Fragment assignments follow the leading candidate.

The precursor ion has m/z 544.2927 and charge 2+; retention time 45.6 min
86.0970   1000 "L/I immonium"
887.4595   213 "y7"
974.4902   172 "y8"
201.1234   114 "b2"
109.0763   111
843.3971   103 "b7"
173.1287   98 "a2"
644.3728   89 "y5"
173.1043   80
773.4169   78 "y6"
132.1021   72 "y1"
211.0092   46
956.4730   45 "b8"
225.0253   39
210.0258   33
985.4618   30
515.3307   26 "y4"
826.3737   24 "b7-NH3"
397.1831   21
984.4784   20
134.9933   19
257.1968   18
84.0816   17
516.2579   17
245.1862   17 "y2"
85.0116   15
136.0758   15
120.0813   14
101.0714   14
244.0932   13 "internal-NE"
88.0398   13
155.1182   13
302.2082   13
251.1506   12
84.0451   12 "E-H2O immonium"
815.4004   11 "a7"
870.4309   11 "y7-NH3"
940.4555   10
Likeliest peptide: LSNEERNLL, 99%
Calculated mass: 1086.5669 Da; Measured neutral mass: 1086.571 Da; Order not shown by the fragments: R6-N7

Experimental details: Sample: Tenebrio molitor. Was there a digestion step? No, the peptides were measured without protease treatment. The measurements were made on Q Exactive.